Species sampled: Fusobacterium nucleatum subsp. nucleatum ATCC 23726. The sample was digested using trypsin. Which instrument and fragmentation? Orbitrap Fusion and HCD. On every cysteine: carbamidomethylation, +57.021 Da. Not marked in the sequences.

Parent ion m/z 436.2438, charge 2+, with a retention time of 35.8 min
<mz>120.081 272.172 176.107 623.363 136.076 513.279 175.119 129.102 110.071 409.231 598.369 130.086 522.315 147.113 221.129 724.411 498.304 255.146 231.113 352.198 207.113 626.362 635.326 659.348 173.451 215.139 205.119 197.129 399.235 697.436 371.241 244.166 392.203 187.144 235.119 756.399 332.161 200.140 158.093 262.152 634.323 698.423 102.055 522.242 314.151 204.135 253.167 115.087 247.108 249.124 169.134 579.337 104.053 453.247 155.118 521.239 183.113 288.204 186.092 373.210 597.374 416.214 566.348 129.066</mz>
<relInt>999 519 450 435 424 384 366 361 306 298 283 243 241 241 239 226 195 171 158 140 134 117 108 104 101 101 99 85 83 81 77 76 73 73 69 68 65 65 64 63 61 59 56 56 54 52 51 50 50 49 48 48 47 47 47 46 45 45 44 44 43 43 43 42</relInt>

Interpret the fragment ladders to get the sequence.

Precursor m/z 436.2438 at 2+ works out to 870.473 Da neutral mass.

y series, read from the C-terminus, beginning at water plus a proton (19.018):
y1 175.119: +156.101 = R
y2 272.172: +97.053 = P
y3 409.231: +137.059 = H
y4 522.315: +113.084 = L/I
y5 623.363: +101.048 = T
y6 724.411: +101.048 = T
The last y ion falls 147.07 short of MH+, which corresponds to F

Sequence matched: FTTLHPR (theoretical mass 870.471 Da). The masses do not tell L from I, so that choice is not read from the ladders.

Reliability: confident, 99%
Matched peaks: 110.07 -> imm H, 120.08 -> imm F, 158.09 -> y1-NH3, 175.12 -> y1, 187.14 -> int. TL-CO, 197.13 -> int. TL-H2O, 215.14 -> int. TL, 221.13 -> a2, 231.11 -> b2-H2O, 235.12 -> int. HP, 249.12 -> b2, 255.15 -> y2-NH3, 272.17 -> y2, 332.16 -> b3-H2O, 352.20 -> int. TLH, 392.20 -> y3-NH3, 409.23 -> y3, 453.25 -> int. TTLH, 522.32 -> y4, 623.36 -> y5, 724.41 -> y6